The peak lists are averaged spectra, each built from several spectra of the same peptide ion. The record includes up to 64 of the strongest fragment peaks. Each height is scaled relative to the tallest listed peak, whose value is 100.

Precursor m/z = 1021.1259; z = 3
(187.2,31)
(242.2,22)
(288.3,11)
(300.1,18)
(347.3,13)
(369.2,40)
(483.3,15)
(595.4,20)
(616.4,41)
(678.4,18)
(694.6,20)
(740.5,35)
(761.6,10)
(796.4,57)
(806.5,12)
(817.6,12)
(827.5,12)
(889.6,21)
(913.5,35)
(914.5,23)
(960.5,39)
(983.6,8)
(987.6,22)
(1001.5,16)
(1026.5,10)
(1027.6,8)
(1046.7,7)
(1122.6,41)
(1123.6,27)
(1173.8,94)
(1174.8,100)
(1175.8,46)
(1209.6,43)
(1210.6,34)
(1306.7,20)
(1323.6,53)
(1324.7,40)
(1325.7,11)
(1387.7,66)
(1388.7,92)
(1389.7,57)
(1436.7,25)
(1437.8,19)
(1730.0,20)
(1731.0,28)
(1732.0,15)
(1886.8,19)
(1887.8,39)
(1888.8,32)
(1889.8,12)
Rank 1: KMDQLPSYTGGDQGFLNSYYSDFANSR (90%)
Molecular formula: C134H193N35O46S
Backbone bonds with an ion: 6 of 26
Order not shown by the fragments: K1-L5, P6-F15, S21-R27
Peak assignments:
* 796.4 = y7
* 1122.6 = y9
* 1209.6 = y10
* 1323.6 = y11
* 1436.7 = y12
* 616.4 = b5
* 1306.7 = y11-NH3
* 242.2 = b2-H2O
* 1046.7 = b9-H2O
* 347.3 = a3
* 1123.6 = y9 iso1
* 1210.6 = y10 iso1
* 1324.7 = y11 iso1
* 1437.8 = y12 iso1

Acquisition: The sample material stems from Zea mays. Fragmentation mode: HCD. Fragments were measured at unit resolution, so match them within 0.5 m/z.